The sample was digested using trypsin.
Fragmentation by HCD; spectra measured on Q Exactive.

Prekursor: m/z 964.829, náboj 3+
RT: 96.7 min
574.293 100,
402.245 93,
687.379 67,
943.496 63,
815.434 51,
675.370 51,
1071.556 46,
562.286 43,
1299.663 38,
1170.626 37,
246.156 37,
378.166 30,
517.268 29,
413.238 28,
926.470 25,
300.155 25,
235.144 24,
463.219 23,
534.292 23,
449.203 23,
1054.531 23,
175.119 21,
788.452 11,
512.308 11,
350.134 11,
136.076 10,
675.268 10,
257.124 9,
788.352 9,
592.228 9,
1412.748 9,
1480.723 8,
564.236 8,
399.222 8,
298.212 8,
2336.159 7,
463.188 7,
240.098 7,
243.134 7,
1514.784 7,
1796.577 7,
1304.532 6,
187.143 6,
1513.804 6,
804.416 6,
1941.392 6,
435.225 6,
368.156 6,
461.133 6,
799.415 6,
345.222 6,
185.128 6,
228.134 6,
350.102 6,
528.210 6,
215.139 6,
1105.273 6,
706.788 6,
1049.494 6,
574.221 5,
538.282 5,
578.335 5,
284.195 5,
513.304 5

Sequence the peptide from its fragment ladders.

For the precursor at m/z 964.829 in charge state 3+, the neutral mass is 2891.465 Da.

From the C-terminus, the y series, with water plus one proton (19.018) as its origin:
y1 175.119: +156.101 = R
y2 246.156: +71.037 = A
y3 345.222: +99.066 = V
y4 402.245: +57.023 = G
y5 517.268: +115.023 = D
y6 574.293: +57.025 = G
y7 687.379: +113.086 = L/I
y8 815.434: +128.055 = Q
y9 943.496: +128.062 = Q
y10 1071.556: +128.060 = Q
y11 1170.626: +99.070 = V
y12 1299.663: +129.037 = E
y13 1412.748: +113.085 = L/I
y14 1513.804: +101.056 = T
Step from the final y ion to the whole peptide (MH+): 1378.67 = an unresolved gap

b series (read from the N-terminus; start 1.007, a proton):
b ion 378.166: +377.159 = an unresolved gap
b ion 449.203: +71.037 = A
b ion 562.286: +113.083 = L/I
b ion 675.370: +113.084 = L/I
b ion 788.452: +113.082 = L/I
b ion 1480.723: +692.271 = an unresolved gap

b 788.452 plus y 1513.804 differs from the neutral mass plus two protons by 591.22 = an unresolved gap

That gives (377.159 Da)ALLL(591.22 Da)TLEVQQQLGDGVAR; these steps do not settle the rest. I and L are not distinguished.

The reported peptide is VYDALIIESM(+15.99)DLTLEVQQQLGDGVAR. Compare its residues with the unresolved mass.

Gap 377.159 -> VYD (377.159)
Gap 591.22 -> ESM(+15.99)DL (591.221)
The peptide's calculated mass is 2891.459 Da.

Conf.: very strong, 99%
Peak labels: immonium Y (136.076), y1 (175.119), internal AL (185.128), internal LT-CO (187.143), internal LT (215.139), internal VQ (228.134), a2 (235.144), internal IE (243.134), y2 (246.156), internal QQ (257.124), internal ALI (298.212), internal DAL (300.155), y3 (345.222), internal SM(+15.99)D (350.102), internal YDA (350.134), b3 (378.166), y4 (402.245), internal DALI (413.238), b4 (449.203), internal SM(+15.99)DL (463.188), internal YDAL (463.219), y5 (517.268), a5 (534.292), b5 (562.286), y6 (574.293), b6 (675.370), y7 (687.379), b7 (788.452), y8 (815.434), y9-NH3 (926.470), y9 (943.496), y10-NH3 (1054.531), y10 (1071.556), y11 (1170.626), y12 (1299.663), y13 (1412.748), b13 (1480.723), y14 (1513.804)